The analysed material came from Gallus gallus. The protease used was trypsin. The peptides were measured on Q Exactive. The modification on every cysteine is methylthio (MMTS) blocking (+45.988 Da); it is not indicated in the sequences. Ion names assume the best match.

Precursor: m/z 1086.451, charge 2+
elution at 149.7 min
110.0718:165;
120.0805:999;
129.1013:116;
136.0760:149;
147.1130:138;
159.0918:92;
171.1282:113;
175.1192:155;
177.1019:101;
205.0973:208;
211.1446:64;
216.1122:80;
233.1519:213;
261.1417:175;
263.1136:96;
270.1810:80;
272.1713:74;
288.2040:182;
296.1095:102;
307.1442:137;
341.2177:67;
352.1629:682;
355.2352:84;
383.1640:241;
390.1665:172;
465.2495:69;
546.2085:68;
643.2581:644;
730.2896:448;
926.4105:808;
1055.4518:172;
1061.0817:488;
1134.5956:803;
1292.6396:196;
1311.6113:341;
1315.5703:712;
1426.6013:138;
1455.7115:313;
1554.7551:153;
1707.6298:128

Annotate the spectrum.
y1 +K: 147.1130
y2 +C: 296.1095
y4 +YS: 546.2085
y5 +P: 643.2581
y6 +S: 730.2896
y8 +PV: 926.4105
y9 +E: 1055.4518
y11 +PY: 1315.5703
b2 +GF: 205.0973
b3 +F: 352.1629
b4 +I: 465.2495
y1-18: 129.1013
y12-17: 1426.6013
a2: 177.1019
internal-PYE: 390.1665
imm(F): 120.0805
imm(Y): 136.0760

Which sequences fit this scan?
GFFICDQPYEPVSPYSCK
How sure: 99%

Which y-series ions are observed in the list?
y1, y2, y4, y5, y6, y8, y9 and y11.